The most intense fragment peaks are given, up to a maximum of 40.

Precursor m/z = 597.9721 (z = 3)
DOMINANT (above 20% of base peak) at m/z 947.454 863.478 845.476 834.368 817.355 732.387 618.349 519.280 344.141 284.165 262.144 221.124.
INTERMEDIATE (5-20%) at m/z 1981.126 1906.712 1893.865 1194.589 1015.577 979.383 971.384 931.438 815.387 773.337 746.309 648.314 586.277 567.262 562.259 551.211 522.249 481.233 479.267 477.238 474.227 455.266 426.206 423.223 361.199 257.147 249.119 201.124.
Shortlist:
1) TFDIDANGILNVSAVDK (confidence 99%)
Modified residues: none
Intensity explained: 46%
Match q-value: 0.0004
Protein: Heat shock cognate 71 kDa protein (HSPA8, P11142)
Measured neutral mass: 1790.894 Da
Order taken from the database: T1-I4, D5-N7, S13-V15, D16-K17
Peak identities: 262.144 = y2+; 519.280 = y5+; 618.349 = y6+; 732.387 = y7+; 845.476 = y8+; 1015.577 = y10+; 477.238 = b4+; 834.368 = b8+; 947.454 = b9+

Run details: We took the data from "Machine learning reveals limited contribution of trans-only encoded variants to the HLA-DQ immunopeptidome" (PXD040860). Origin (species): Homo sapiens. The sample: run type: fraction series; strain: IHW09090; material: HLA-homozygous B lymphoblastoid cells; medium: RPMI with 15% fetal bovine serum and sodium pyruvate; extract: HLA-DQ-bound peptides (SPVL3 antibody affinity eluate); fraction: RP-HPLC fraction 23. No enzymatic digestion preceded the measurement of these peptides. The experiment used TripleTOF 5600 as its mass spectrometer.